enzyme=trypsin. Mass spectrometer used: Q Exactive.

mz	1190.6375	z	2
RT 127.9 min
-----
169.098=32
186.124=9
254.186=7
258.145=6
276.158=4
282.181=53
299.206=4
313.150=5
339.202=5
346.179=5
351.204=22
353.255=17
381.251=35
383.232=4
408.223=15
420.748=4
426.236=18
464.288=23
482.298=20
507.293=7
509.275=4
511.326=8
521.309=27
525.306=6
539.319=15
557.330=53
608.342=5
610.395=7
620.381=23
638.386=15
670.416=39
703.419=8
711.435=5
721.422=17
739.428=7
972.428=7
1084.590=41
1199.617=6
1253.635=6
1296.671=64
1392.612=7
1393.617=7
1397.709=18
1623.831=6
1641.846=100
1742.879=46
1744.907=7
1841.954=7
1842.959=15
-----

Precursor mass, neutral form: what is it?
The value is 2379.260 Da, the product of (m/z − 1.00728) and 2.

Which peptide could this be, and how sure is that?
GSLPALVTPFTPDGELDLPALEK
Posterior probability: 99%

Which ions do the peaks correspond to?
1641.846 → y_15+
1296.671 → b_13+
557.330 → y_5+
282.181 → int LPA
1742.879 → y_16+
1084.590 → b_11+
670.416 → y_6+
381.251 → int PALV
169.098 → int PA
521.309 → b_6-H2O+
620.381 → b_7-H2O+
482.298 → int PALVT
1397.709 → y_13+
426.236 → b_5+
721.422 → b_8-H2O+
1842.959 → y_17+ isotope
539.319 → b_6+
638.386 → b_7+
408.223 → b_5-H2O+
511.326 → a_6+
739.428 → b_8+
610.395 → a_7+
1841.954 → y_17+
1199.617 → y_11+
258.145 → b_3+
1623.831 → y_15-H2O+
711.435 → a_8+
346.179 → int TPF
276.158 → y_2+

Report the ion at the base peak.
The ion at m/z 1641.846 is y_15+, corresponding to the last 15 residues (PFTPDGELDLPALEK), charge 1+.